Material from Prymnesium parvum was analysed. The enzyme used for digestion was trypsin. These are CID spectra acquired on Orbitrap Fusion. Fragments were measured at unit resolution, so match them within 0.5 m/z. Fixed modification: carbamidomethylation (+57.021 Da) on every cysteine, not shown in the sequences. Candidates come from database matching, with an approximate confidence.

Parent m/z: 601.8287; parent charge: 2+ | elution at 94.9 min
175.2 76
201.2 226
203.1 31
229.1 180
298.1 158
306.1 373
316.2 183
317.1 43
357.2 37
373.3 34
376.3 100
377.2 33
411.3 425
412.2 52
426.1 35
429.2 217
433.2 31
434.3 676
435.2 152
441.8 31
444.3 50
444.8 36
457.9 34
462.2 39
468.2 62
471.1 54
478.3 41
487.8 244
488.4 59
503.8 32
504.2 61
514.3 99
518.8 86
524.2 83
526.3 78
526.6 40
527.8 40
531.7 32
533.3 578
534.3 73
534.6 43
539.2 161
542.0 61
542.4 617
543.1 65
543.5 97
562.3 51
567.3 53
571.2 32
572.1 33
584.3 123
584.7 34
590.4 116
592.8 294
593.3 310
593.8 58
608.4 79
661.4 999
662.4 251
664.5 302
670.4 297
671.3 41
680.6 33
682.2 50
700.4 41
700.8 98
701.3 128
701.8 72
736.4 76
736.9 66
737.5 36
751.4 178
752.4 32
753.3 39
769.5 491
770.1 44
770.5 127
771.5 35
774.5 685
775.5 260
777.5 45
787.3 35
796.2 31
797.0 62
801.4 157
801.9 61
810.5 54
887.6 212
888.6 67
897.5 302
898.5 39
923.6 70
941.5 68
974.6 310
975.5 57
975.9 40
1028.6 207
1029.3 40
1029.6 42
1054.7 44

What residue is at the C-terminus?
Arginine [R].

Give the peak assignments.
175.2 y1
201.2 a2
229.1 b2
298.1 b3-H2O
306.1 y2
316.2 b3
411.3 b4-H2O
412.2 b4-H2O isotope
429.2 b4
434.3 y3
435.2 y3 isotope
487.8 y8²⁺
514.3 a5
533.3 y4
534.3 y4 isotope
542.4 b5
592.8 parent-H2O²⁺
661.4 y5
662.4 y5 isotope
670.4 b6
671.3 b6 isotope
751.4 b7-H2O
769.5 b7
774.5 y6
775.5 y6 isotope
887.6 y7
888.6 y7 isotope
897.5 b8
898.5 b8 isotope
974.6 y8
975.5 y8 isotope
1028.6 b9

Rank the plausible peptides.
DLSLLQVQMR
Estimated confidence: 99%
Other possibilities: none

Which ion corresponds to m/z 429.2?
That's b4 at m/z 429.2, in other words the first 4 residues (DLSL), charge 1+.

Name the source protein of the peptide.
Uncharacterized protein (AB1Y20_019889, A0AB34JS46), residues 124 to 133.

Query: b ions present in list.
b2, b3, b4, b5, b6, b7, b8 and b9.